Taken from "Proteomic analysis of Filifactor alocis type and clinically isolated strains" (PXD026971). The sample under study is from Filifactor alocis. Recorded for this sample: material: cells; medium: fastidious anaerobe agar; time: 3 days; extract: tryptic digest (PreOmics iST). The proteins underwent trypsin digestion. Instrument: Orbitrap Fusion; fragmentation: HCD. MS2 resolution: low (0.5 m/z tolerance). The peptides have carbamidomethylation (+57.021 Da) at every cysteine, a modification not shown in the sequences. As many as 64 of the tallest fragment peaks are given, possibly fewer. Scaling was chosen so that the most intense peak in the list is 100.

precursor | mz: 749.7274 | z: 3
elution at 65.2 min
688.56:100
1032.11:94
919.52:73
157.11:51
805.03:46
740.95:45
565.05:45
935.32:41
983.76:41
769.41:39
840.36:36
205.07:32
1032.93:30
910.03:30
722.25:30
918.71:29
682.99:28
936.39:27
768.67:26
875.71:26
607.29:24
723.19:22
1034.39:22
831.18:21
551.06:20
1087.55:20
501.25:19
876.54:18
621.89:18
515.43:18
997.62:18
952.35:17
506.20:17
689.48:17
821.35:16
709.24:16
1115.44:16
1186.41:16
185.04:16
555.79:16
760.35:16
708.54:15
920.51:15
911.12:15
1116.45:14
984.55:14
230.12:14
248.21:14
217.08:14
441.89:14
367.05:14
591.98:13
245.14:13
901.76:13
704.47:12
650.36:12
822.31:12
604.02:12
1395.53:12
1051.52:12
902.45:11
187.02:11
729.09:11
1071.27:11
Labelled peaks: 157.11 [a2], 185.04 [b2], 230.12 [y2-H2O], 248.21 [y2], 506.20 [y4], 607.29 [y5 or b11++], 688.56 [y18+++], 722.25 [y6], 821.35 [y7], 831.18 [y14++], 910.03 [y16++], 935.32 [y8], 936.39 [y8 isotope], 983.76 [y17++], 1032.11 [y18++], 1034.39 [y9], 1051.52 [b19++], 1395.53 [y12]
Assignment: ALPFGTHKLTFVNVDTEETK (high)
Mods: none
Molecular formula: C102H159N25O32
Mass error: +0.9 ppm
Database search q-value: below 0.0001
Species: Filifactor alocis
Neutral mass: 2246.160 Da